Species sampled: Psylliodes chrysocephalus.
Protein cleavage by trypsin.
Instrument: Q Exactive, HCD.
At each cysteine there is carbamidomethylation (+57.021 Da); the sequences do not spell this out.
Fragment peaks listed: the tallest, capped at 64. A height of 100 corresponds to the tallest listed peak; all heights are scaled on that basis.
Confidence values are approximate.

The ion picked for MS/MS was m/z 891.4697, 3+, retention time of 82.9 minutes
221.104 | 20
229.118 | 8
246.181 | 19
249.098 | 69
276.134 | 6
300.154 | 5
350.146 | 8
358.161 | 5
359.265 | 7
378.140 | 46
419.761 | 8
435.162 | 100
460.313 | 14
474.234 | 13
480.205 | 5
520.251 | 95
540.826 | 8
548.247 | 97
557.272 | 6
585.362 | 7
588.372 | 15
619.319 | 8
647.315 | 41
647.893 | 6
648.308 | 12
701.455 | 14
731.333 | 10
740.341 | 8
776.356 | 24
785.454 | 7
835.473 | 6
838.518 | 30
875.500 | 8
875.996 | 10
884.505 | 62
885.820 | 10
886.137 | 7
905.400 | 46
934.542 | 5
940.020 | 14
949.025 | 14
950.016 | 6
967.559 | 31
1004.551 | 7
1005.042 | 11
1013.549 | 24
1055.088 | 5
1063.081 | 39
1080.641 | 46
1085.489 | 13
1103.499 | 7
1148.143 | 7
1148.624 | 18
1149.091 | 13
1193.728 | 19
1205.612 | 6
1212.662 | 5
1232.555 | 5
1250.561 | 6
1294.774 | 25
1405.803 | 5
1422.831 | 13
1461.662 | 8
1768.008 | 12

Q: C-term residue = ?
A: Lysine [K].

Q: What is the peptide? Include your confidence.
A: [Gln->pyro-Glu]-QHEGIVEEPTFQTILEHIQTLVK
Probability: 99%

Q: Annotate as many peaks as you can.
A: [(435.162, "b4"), (548.247, "b5"), (520.251, "a5"), (249.098, "b2"), (884.505, "y15^2+"), (1080.641, "y9"), (378.140, "b3"), (905.400, "b8"), (647.315, "b6"), (1063.081, "y18^2+"), (967.559, "y8"), (838.518, "y7"), (1294.774, "y11"), (776.356, "b7"), (1013.549, "y17^2+"), (221.104, "a2"), (246.181, "y2"), (1193.728, "y10"), (588.372, "y5"), (701.455, "y6"), (940.020, "y16-18^2+"), (949.025, "y16^2+"), (460.313, "y4"), (1422.831, "y12"), (474.234, "int PTFQ"), (1085.489, "b10-18"), (1768.008, "y15"), (1005.042, "y17-17^2+"), (875.996, "y15-17^2+"), (731.333, "b13-18^2+"), (350.146, "a3"), (1461.662, "b13-18"), (540.826, "y9^2+"), (619.319, "a6"), (419.761, "y7^2+"), (740.341, "b13^2+"), (875.500, "y15-18^2+"), (229.118, "int VE"), (1148.143, "y20^2+"), (1103.499, "b10"), (359.265, "y3"), (785.454, "y13^2+"), (1250.561, "b11"), (276.134, "int FQ"), (647.893, "y11^2+"), (300.154, "int EGI"), (1405.803, "y12-17"), (358.161, "int VEE"), (1232.555, "b11-18"), (1212.662, "y21^2+")]